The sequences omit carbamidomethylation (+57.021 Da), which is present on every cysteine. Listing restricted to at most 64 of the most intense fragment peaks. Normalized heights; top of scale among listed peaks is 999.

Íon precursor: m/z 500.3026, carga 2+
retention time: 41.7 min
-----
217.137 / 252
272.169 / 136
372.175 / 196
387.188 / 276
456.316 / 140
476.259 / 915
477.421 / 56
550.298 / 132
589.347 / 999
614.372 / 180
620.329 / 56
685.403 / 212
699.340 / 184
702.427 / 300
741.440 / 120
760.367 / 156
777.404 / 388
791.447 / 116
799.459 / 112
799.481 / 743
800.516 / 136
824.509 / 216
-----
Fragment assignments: {"y2 +PR": 272.169, "y4 +GF": 476.259, "y5 +I": 589.347, "y6 +I": 702.427, "y7 +P": 799.481, "y6-NH3": 685.403}
Top hit: TVPIIGFPR, very high
Mods: none
Calculated monoisotopic mass: 998.5913 Da
Share of listed intensity explained: 55%
Bond coverage: 5 of 8
Protein match: Uroporphyrinogen decarboxylase (hemE, B8GW41)
Location: 242-250
Organism: Caulobacter vibrioides
Termini: one end was not made by the enzyme
Stretches of unproven order: T1-V2, G6-F7, P8-R9

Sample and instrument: The analysed material came from Caulobacter vibrioides NA1000. Conditions of this sample: strain: NA1000; medium: PYE. Proteolysis: trypsin. Source instrument: timsTOF Pro.